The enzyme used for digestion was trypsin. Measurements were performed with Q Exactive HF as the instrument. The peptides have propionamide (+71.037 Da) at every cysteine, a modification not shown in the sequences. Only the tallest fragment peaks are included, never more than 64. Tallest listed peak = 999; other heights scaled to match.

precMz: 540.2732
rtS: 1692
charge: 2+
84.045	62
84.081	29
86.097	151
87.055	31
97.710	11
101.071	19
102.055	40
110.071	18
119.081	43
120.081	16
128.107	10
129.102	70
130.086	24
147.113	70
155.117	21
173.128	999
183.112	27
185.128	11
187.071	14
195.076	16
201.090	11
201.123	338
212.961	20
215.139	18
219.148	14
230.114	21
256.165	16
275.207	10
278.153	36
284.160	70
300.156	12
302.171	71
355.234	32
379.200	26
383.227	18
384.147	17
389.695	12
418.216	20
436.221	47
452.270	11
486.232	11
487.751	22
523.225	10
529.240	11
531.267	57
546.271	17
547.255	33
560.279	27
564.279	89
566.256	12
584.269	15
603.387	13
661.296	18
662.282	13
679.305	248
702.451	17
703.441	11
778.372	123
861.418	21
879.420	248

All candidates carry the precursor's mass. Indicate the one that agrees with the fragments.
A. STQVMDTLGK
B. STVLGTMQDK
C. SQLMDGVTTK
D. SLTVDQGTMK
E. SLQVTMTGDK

D fits best.

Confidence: 0.99
Ions assigned:
ion	m/z
a2	173.128
b2	201.123
y6	679.305
y8	879.420
immonium L/I	86.097
y7	778.372
y5	564.279
b3	302.171
y1-H2O	129.102
b3-H2O	284.160
y1	147.113
immonium Q-NH3	84.045
p-H2O(2+)	531.267
y4	436.221
y2	278.153
y5-NH3	547.255
immonium K-NH3	84.081
b2-H2O	183.112
y3	379.200
y1-NH3	130.086
y9-H2O(2+)	487.751
y8-H2O	861.418
y4-H2O	418.216
immonium Q	101.071
y6-H2O	661.296
int LT	215.139
b4-H2O	383.227
y5-H2O	546.271
y6-NH3	662.282
y7(2+)	389.695